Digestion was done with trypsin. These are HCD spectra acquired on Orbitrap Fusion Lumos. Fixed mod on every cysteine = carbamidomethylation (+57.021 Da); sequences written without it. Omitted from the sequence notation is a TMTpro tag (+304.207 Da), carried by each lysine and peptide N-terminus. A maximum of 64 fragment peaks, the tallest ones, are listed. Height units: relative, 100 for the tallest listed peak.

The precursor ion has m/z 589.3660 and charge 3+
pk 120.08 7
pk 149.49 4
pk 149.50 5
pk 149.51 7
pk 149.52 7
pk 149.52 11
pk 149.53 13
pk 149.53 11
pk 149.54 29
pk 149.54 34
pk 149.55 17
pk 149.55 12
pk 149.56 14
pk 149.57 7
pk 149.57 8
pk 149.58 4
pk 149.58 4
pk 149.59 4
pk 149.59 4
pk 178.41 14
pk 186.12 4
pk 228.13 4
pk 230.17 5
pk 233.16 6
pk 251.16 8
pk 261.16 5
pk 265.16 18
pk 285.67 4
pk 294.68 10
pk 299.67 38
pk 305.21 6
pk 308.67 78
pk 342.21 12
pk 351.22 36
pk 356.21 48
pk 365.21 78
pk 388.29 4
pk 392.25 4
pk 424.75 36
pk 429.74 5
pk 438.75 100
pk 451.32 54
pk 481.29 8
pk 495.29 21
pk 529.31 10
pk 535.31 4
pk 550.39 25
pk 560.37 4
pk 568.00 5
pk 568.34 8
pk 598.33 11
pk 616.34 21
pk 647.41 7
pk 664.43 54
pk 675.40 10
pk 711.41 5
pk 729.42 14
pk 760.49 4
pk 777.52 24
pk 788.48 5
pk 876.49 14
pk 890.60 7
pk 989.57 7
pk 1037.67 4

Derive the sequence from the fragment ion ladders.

Neutral mass 1765.076 Da (precursor m/z 589.3660, 3+).

From a start of water plus a proton (19.018), the y ions read from the C-terminal end:
y1 451.32: +432.30 = K(+304.21)
y2 550.39: +99.07 = V
y3 664.43: +114.04 = N
y4 777.52: +113.09 = L/I
y5 890.60: +113.08 = L/I
y6 1037.67: +147.07 = F
Last y ion to MH+: 728.41 = an unassigned stretch

b series, N-terminal end first, starting from the mass of a proton (1.007):
b1 392.25: +391.24 = S with the terminal +304.21
b2 529.31: +137.06 = H
b3 616.34: +87.03 = S
b4 729.42: +113.08 = L/I
b5 876.49: +147.07 = F
b6 989.57: +113.08 = L/I

SHSIFLINVK is the matched peptide, and its calculated mass is 1765.075 Da. The mass differences alone cannot distinguish L from I.

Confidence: confident, 99%
Ions assigned: 120.08 is immonium F, 228.13 is internal IN, 233.16 is internal IF-CO, 261.16 is internal IF, 265.16 is b2++, 299.67 is b3-H2O++, 305.21 is cleaved tag, 308.67 is b3++, 356.21 is b4-H2O++, 365.21 is b4++, 392.25 is b1, 429.74 is b5-H2O++, 438.75 is b5++, 451.32 is y1, 495.29 is b6++, 529.31 is b2, 550.39 is y2, 598.33 is b3-H2O, 616.34 is b3, 647.41 is y3-NH3, 664.43 is y3, 711.41 is b4-H2O, 729.42 is b4, 760.49 is y4-NH3, 777.52 is y4, 876.49 is b5, 890.60 is y5, 989.57 is b6, 1037.67 is y6